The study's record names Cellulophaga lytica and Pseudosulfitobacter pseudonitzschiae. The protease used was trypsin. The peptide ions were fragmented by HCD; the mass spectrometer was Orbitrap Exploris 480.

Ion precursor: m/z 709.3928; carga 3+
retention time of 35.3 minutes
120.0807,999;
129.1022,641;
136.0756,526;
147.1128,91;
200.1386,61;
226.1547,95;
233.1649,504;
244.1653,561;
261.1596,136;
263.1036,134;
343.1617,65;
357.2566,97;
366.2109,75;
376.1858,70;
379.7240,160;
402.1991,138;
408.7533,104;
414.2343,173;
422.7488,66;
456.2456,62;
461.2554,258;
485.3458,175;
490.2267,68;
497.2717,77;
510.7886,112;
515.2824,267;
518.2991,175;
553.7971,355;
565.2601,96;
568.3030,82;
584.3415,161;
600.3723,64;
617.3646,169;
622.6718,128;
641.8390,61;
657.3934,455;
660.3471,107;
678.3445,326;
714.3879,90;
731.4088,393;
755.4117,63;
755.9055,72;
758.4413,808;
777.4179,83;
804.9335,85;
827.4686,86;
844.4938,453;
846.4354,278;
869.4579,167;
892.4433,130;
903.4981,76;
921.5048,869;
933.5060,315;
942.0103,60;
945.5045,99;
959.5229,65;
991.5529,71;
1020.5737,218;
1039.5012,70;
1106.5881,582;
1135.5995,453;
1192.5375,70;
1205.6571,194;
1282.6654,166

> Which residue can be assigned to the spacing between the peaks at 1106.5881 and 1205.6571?
The match is valine (V): gap 99.0690, residue mass 99.0684.

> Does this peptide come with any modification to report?
The answer is no.

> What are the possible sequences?
FLKEVNLFDVYTGDKLPK, probability 0.99

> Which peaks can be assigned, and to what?
147.1128 -> y1; 244.1653 -> y2; 485.3458 -> y4; 600.3723 -> y5; 657.3934 -> y6; 758.4413 -> y7; 379.7240 -> y7(2+); 921.5048 -> y8; 461.2554 -> y8(2+); 1020.5737 -> y9; 510.7886 -> y9(2+); 1135.5995 -> y10; 568.3030 -> y10(2+); 1282.6654 -> y11; 641.8390 -> y11(2+); 804.9335 -> y14(2+); 869.4579 -> y15(2+); 933.5060 -> y16(2+); 622.6718 -> y16(3+); 261.1596 -> b2; 518.2991 -> b4; 617.3646 -> b5; 731.4088 -> b6; 366.2109 -> b6(2+); 844.4938 -> b7; 422.7488 -> b7(2+); 991.5529 -> b8; 1106.5881 -> b9; 553.7971 -> b9(2+); 1205.6571 -> b10; 942.0103 -> b16(2+); 129.1022 -> y1-H2O; 226.1547 -> y2-H2O; 903.4981 -> y8-H2O; 714.3879 -> b6-NH3; 827.4686 -> b7-NH3; 414.2343 -> b7-NH3(2+); 233.1649 -> a2; 263.1036 -> FD internal; 343.1617 -> EVN internal; 376.1858 -> LFD internal; 402.1991 -> TGDK internal; 456.2456 -> EVNL internal; 490.2267 -> NLFD internal; 120.0807 -> immonium F; 136.0756 -> immonium Y